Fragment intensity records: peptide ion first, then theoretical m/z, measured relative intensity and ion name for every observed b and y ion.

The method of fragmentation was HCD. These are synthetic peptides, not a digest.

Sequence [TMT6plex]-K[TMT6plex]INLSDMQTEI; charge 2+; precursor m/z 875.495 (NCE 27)
(809.947, 100) <b10^2+>|(694.902, 63) <b8^2+>|(745.426, 52) <b9^2+>|(565.353, 43) <b6^2+>|(630.873, 15) <b7^2+>|(1129.698, 8) <b6>|(1260.739, 6) <b7>|(1388.797, 6) <b8>|(362.192, 5) <y3>|(507.839, 5) <b5^2+>|
(587.428, 4) <b1>|(700.512, 4) <b2>|(927.639, 4) <b4>|(490.251, 3) <y4>|(814.555, 3) <b3>|(621.291, 2) <y5>|(1014.671, 2) <b5>|(261.145, 1) <y2>|(1489.845, 1) <b9>

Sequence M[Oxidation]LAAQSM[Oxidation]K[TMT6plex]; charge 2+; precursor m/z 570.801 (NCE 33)
(261.127, 100) <b2>|(332.164, 89) <b3>|(610.343, 82) <y3>|(809.439, 63) <y5>|(738.402, 50) <y4>|(880.476, 43) <y6>|(376.276, 32) <y1>|(523.311, 24) <y2>|(403.201, 18) <b4>|(369.704, 7) <y4^2+>|
(405.223, 7) <y5^2+>|(440.742, 7) <y6^2+>|(531.260, 7) <b5>

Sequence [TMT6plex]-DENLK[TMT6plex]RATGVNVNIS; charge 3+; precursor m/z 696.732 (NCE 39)
(828.975, 100) <b11^2+>|(345.197, 60) <b1>|(935.531, 34) <b13^2+>|(722.420, 16) <b9^2+>|(771.954, 15) <b10^2+>|(219.134, 12) <y2>|(474.240, 12) <b2>|(529.816, 12) <b5^2+>|(588.283, 11) <b3>|(878.510, 10) <b12^2+>|
(607.867, 8) <b6^2+>|(106.050, 6) <y1>|(693.909, 6) <b8^2+>|(643.385, 5) <b7^2+>|(807.978, 5) <y13^2+>|(694.415, 4) <y11^2+>|(1058.625, 3) <b5>

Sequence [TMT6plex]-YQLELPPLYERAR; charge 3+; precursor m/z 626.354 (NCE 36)
(763.419, 100) <b4>|(501.280, 66) <y8^2+>|(876.503, 48) <b5>|(904.500, 31) <y7>|(634.376, 30) <b3>|(521.292, 28) <b2>|(1001.553, 27) <y8>|(557.822, 19) <y9^2+>|(452.754, 15) <y7^2+>|(175.119, 12) <y1>|
(201.632, 11) <y3^2+>|(393.234, 8) <b1>|(694.363, 8) <y5>|(807.447, 6) <y6>|(742.915, 5) <y12^2+>|(816.453, 5) <b11^2+>|(402.257, 4) <y3>|(678.885, 4) <y11^2+>|(851.972, 4) <b12^2+>|(246.156, 3) <y2>|
(531.300, 3) <y4>|(1114.637, 3) <y9>|(347.685, 2) <y5^2+>|(622.343, 2) <y10^2+>|(1243.679, 2) <y10>|(404.227, 1) <y6^2+>

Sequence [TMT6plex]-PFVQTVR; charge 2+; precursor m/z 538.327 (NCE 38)
(175.119, 100) <y1>|(573.360, 40) <b3>|(474.291, 34) <b2>|(701.418, 32) <b4>|(802.466, 27) <b5>|(274.187, 10) <y2>|(749.430, 10) <y6>|(503.294, 8) <y4>|(602.362, 8) <y5>|(375.235, 6) <y3>|
(327.223, 2) <b1>

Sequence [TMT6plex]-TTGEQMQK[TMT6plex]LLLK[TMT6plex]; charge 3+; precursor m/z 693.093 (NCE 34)
(681.876, 100) <b8^2+>|(376.276, 90) <y1>|(738.418, 75) <b9^2+>|(794.960, 75) <b10^2+>|(489.360, 72) <y2>|(602.444, 63) <y3>|(715.528, 47) <y4>|(331.218, 41) <b1>|(851.502, 38) <b11^2+>|(730.475, 36) <y8^2+>|
(874.031, 36) <y11^2+>|(823.507, 30) <y10^2+>|(618.330, 29) <b4>|(536.897, 26) <y5^2+>|(746.388, 26) <b5>|(666.446, 25) <y7^2+>|(600.926, 23) <y6^2+>|(432.266, 16) <b2>|(877.429, 12) <b6>|(1005.487, 8) <b7>|
(489.287, 7) <b3>|(1072.786, 5) <y5>

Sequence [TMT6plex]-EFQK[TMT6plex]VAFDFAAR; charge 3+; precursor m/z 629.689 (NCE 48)
(464.262, 100) <y4>|(175.119, 84) <y1>|(359.213, 52) <b1>|(712.403, 42) <b8^2+>|(496.302, 38) <b4^2+>|(545.837, 20) <b5^2+>|(634.340, 20) <b3>|(506.281, 18) <b2>|(581.355, 14) <b6^2+>|(317.193, 12) <y3>|
(797.394, 11) <y7>|(246.156, 9) <y2>|(896.462, 8) <y8>|(579.289, 7) <y5>|(290.148, 5) <y5^2+>|(654.889, 5) <b7^2+>|(726.357, 4) <y6>|(764.927, 3) <y11^2+>

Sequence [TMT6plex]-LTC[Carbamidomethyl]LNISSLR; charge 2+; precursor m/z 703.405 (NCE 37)
(831.460, 100) <b5>|(1063.556, 89) <y9>|(175.119, 68) <y1>|(604.333, 47) <b3>|(343.254, 43) <b1>|(717.417, 38) <b4>|(962.509, 32) <y8>|(944.544, 30) <b6>|(689.394, 24) <y6>|(444.302, 22) <b2>|
(1031.576, 21) <b7>|(1231.692, 19) <b9>|(1118.608, 18) <b8>|(802.478, 17) <y7>|(462.267, 15) <y4>|(575.351, 10) <y5>|(288.203, 9) <y2>|(375.235, 6) <y3>

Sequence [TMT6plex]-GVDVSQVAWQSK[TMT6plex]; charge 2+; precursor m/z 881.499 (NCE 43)
(501.287, 100) <b3>|(287.192, 31) <b1>|(463.308, 26) <y2>|(815.446, 25) <b6>|(600.355, 21) <b4>|(376.276, 19) <y1>|(386.260, 18) <b2>|(687.387, 18) <b5>|(591.366, 12) <y3>|(777.446, 7) <y4>|
(914.514, 7) <b7>|(985.552, 6) <b8>|(848.483, 4) <y5>

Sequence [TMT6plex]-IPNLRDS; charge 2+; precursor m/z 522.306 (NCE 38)
(701.358, 100) <y6>|(343.254, 83) <b1>|(554.350, 40) <b3>|(469.785, 39) <b6^2+>|(412.271, 19) <b5^2+>|(667.434, 16) <b4>|(221.077, 9) <y2>|(377.178, 4) <y3>|(490.262, 4) <y4>|(106.050, 3) <y1>|
(351.182, 3) <y6^2+>|(604.305, 3) <y5>

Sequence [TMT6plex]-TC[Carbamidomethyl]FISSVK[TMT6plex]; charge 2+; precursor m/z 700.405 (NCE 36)
(649.408, 100) <y4>|(376.276, 83) <y1>|(638.317, 71) <b3>|(751.401, 62) <b4>|(491.249, 44) <b2>|(1069.591, 43) <y7>|(331.218, 41) <b1>|(925.465, 39) <b6>|(562.376, 38) <y3>|(762.492, 38) <y5>|
(838.433, 38) <b5>|(909.561, 29) <y6>|(475.344, 27) <y2>|(1024.533, 25) <b7>

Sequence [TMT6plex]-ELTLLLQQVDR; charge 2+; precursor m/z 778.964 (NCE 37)
(175.119, 100) <y1>|(799.513, 90) <b5>|(359.213, 70) <b1>|(686.429, 64) <b4>|(912.597, 42) <b6>|(1198.715, 42) <y10>|(573.345, 41) <b3>|(1085.631, 34) <y9>|(472.297, 30) <b2>|(871.500, 23) <y7>|
(758.416, 21) <y6>|(984.584, 21) <y8>|(1040.655, 20) <b7>|(1382.809, 19) <b10>|(645.331, 11) <y5>|(517.273, 8) <y4>|(1168.714, 7) <b8>|(389.214, 6) <y3>|(290.146, 5) <y2>|(1267.782, 3) <b9>